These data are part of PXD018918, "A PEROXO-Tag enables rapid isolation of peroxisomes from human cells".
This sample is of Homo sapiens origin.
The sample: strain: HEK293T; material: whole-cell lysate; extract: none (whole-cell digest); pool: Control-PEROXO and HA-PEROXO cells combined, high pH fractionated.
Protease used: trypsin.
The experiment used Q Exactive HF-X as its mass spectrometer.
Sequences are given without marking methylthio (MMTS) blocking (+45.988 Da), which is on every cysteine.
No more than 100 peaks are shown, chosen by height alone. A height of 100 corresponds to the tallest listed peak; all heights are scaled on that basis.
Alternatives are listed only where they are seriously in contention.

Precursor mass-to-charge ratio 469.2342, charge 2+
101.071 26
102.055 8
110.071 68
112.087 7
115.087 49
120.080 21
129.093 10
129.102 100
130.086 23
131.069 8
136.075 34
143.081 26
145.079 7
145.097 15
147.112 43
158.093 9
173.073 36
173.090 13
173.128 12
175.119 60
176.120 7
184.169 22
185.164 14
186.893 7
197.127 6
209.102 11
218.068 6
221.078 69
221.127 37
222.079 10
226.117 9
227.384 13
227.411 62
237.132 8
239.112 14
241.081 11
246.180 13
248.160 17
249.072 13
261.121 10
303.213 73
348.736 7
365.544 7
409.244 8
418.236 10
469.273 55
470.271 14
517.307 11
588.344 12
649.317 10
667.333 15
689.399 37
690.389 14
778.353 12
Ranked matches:
  CVTAVDKR [0.98]
Elemental formula: C37H68N12O12S2 | Theoretical neutral mass: 936.4521 Da | Error: +1.9 ppm | Bonds covered: 6 of 7 | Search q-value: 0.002 | Source protein: Triple functional domain protein (TRIO, O75962) | Location: 1220-1227 | Precursor neutral mass: 936.454 Da | Residues the ladder does not order: C1-V2
Fragment annotation:
imm. R-NH3: 112.09
y1-NH3+: 158.09
y1+: 175.12
y1+ isotope: 176.12
a2+: 221.08
a2+ isotope: 222.08
b2+: 249.07
y2+: 303.21
y3+: 418.24
y4+: 517.31
y5+: 588.34
y6+: 689.40